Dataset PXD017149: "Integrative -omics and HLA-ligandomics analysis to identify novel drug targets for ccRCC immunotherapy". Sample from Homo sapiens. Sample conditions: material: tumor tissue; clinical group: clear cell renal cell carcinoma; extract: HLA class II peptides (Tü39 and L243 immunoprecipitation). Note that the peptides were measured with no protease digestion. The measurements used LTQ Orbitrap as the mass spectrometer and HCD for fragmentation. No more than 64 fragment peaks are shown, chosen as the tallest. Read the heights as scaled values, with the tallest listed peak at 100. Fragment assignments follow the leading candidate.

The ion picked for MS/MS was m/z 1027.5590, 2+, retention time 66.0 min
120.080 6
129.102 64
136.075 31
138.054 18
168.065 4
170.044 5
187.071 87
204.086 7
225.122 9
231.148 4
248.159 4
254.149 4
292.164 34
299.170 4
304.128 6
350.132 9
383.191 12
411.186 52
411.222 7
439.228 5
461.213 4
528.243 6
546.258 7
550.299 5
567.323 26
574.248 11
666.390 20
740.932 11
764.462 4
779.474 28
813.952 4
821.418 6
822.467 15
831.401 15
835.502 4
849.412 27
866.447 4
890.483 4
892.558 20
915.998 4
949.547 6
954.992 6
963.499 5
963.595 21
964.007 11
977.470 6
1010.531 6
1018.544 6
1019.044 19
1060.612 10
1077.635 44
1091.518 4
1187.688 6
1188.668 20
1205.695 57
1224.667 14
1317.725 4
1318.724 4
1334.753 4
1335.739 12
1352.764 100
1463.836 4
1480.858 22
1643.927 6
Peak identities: 248.159 is y2; 411.222 is y3; 567.323 is y4; 666.390 is y5; 779.474 is y6; 892.558 is y7; 963.595 is y8; 1077.635 is y9; 1205.695 is y10; 1352.764 is y11; 1480.858 is y12; 740.932 is y12²⁺; 1643.927 is y13; 822.467 is y13²⁺; 225.122 is b2; 411.186 is b4; 574.248 is b5; 849.412 is b7; 977.470 is b8; 1091.518 is b9; 546.258 is b9²⁺; 129.102 is y1-H2O; 550.299 is y4-NH3; 1060.612 is y9-NH3; 1187.688 is y10-H2O; 1188.668 is y10-NH3; 1334.753 is y11-H2O; 1335.739 is y11-NH3; 1463.836 is y12-NH3; 831.401 is b7-H2O; 254.149 is a3; 383.191 is a4; 821.418 is a7; 1018.544 is p-H2O²⁺; 1019.044 is p-NH3²⁺; 187.071 is internal GE; 292.164 is internal YK; 299.170 is internal NAL; 350.132 is internal GEY; 461.213 is internal FQNA; 120.080 is imm. F; 136.075 is imm. Y
ID: (pyro)-QLGEYKFQNALLVRYTK, 99%
Modifications: cyclisation to pyroglutamate on the N-terminus
Elemental formula: C96H148N24O26
Precursor mass error: +1.8 ppm
Share of listed intensity explained: 87%
Bonds covered: 13 of 16